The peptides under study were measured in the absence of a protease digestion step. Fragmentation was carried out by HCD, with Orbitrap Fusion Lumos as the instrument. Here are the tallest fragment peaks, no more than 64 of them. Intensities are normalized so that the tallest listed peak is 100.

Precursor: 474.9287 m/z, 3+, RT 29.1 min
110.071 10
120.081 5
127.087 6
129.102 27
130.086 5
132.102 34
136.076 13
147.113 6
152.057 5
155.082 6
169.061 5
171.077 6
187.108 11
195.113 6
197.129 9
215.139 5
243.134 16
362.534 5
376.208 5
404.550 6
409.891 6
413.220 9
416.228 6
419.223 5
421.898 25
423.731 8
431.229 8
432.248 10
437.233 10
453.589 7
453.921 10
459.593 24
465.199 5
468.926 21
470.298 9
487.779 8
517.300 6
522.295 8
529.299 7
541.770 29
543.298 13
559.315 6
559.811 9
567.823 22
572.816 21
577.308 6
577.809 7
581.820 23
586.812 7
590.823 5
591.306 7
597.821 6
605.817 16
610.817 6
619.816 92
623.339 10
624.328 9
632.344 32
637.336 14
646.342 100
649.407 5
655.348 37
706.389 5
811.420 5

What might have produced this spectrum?
EIRRYQKSTEL (98%)

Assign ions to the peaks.
y1+ (132.102), immonium Y (136.076), a2+ (215.139), b2+ (243.134), b6++ (423.731), precursor-H2O+++ (468.926), b7++ (487.779), b8-H2O++ (522.295), y5-H2O+ (559.315), b9-H2O++ (572.816), b9++ (581.820), y9++ (590.823), b10-H2O++ (637.336), b10++ (646.342)

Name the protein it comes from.
Histone H3.3 (H3-3A, P84243), residues 51 to 61 (shared; other genes: 5).

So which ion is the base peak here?
It is b10++ at m/z 646.342: the first 10 residues (EIRRYQKSTE), charge 2+.